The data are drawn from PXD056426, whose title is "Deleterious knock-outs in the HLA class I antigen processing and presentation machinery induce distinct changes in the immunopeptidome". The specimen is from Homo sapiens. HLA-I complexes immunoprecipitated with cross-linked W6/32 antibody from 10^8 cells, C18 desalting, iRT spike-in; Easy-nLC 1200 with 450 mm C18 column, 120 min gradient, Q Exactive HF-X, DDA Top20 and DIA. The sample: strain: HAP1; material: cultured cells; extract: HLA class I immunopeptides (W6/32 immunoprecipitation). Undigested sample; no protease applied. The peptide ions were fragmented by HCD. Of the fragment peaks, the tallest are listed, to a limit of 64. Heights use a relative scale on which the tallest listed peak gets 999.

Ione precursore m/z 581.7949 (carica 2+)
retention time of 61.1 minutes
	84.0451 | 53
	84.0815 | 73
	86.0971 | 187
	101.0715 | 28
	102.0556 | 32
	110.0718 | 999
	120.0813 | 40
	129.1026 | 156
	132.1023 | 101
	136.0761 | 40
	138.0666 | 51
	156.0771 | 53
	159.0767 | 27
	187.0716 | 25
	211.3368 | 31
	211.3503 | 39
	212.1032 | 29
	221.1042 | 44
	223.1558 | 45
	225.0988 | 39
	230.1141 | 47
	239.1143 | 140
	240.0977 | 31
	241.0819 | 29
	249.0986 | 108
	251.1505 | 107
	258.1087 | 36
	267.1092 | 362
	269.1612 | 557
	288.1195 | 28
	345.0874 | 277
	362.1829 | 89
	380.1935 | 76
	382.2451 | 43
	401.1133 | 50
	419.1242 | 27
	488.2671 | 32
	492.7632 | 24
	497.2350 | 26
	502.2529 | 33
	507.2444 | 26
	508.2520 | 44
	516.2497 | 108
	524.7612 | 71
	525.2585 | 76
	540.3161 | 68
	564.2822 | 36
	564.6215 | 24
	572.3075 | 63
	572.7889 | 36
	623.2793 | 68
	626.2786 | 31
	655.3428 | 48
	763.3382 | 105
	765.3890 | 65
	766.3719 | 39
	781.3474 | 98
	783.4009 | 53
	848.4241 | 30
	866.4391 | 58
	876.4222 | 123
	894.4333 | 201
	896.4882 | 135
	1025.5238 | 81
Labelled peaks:
| m/z | ion |
|---|---|
| 132.10 | y1 |
| 269.16 | y2 |
| 382.25 | y3 |
| 540.32 | y5 |
| 655.34 | y6 |
| 783.40 | y7 |
| 896.49 | y8 |
| 1025.52 | y9 |
| 267.11 | b2 |
| 380.19 | b3 |
| 508.25 | b4 |
| 623.28 | b5 |
| 781.35 | b7 |
| 894.43 | b8 |
| 516.25 | b9++ |
| 251.15 | y2-H2O |
| 765.39 | y7-H2O |
| 766.37 | y7-NH3 |
| 249.10 | b2-H2O |
| 362.18 | b3-H2O |
| 763.34 | b7-H2O |
| 876.42 | b8-H2O |
| 507.24 | b9-H2O++ |
| 239.11 | a2 |
| 866.44 | a8 |
| 572.79 | precursor-H2O++ |
| 159.08 | internal GT |
| 84.05 | imm(E-H2O) |
| 86.10 | imm(L/I) |
| 101.07 | imm(Q) |
| 102.06 | imm(E) |
| 110.07 | imm(H) |
Proposed peptide: HEIQDGTIHL
Estimated confidence: 99%
PTMs: none
Calculated monoisotopic mass: 1161.5778 Da
Precursor mass error: -2.2 ppm
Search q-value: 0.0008
Protein: Inactive histone-lysine N-methyltransferase 2E (KMT2E, Q8IZD2)
Position in protein: 419-428
Protein's organism: Homo sapiens